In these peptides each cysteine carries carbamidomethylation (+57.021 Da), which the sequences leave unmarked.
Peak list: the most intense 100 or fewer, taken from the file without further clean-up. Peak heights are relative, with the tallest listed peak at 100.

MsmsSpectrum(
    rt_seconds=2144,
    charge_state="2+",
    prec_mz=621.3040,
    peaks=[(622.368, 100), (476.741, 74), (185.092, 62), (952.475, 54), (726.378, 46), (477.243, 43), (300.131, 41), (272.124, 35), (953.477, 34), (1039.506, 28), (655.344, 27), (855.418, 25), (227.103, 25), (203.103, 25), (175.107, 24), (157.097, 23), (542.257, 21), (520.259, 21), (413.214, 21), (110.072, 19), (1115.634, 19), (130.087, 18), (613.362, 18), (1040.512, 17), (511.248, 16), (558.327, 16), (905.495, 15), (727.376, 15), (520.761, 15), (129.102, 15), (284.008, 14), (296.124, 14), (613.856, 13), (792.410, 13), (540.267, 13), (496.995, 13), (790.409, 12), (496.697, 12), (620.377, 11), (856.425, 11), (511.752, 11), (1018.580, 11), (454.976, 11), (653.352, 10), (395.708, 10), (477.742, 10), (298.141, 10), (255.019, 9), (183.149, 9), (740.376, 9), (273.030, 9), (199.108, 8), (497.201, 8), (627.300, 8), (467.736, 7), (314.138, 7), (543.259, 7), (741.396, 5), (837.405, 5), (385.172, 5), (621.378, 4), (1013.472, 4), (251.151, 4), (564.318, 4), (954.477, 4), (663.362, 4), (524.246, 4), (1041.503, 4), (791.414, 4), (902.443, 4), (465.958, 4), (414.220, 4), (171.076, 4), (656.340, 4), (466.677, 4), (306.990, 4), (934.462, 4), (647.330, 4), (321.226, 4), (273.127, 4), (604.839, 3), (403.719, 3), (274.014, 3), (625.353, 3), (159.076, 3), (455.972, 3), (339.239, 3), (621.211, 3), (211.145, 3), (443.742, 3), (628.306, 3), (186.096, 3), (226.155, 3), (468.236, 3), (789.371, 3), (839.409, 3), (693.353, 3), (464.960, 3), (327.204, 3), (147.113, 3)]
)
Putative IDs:
1. TTSPEALEIHGS (0.99)
PTMs: none | Elemental formula: C52H84N14O21 | Calculated mass: 1240.5935 Da | Precursor error: -0.1 ppm | Backbone bonds with an ion: 9 of 11 | Measured neutral mass: 1240.593 Da
Peak annotations: {"110.072": "H immonium", "175.107": "a2", "185.092": "b2-H2O", "186.096": "b2-H2O isotope", "199.108": "internal-PE-CO", "203.103": "b2", "227.103": "internal-PE", "251.151": "internal-IH", "272.124": "b3-H2O", "273.127": "b3-H2O isotope", "296.124": "internal-SPE-H2O", "298.141": "internal-PEA", "300.131": "y3", "314.138": "internal-SPE", "385.172": "internal-SPEA", "413.214": "y4", "414.220": "y4 isotope", "467.736": "y9-H2O++", "468.236": "y9-H2O++ isotope", "476.741": "y9++", "477.243": "y9++ isotope", "477.742": "y9++ 2nd isotope", "511.248": "y10-H2O++", "511.752": "y10-H2O++ isotope", "520.259": "y10++", "520.761": "y10++ isotope", "524.246": "y5-H2O", "540.267": "b10++", "542.257": "y5", "543.259": "y5 isotope", "653.352": "internal-PEALEI", "655.344": "y6", "726.378": "y7", "727.376": "y7 isotope", "837.405": "y8-H2O", "855.418": "y8", "856.425": "y8 isotope", "934.462": "y9-H2O", "952.475": "y9", "953.477": "y9 isotope", "954.477": "y9 2nd isotope", "1039.506": "y10", "1040.512": "y10 isotope"}

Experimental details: The sample was prepared from Homo sapiens. Fragmentation technique: HCD.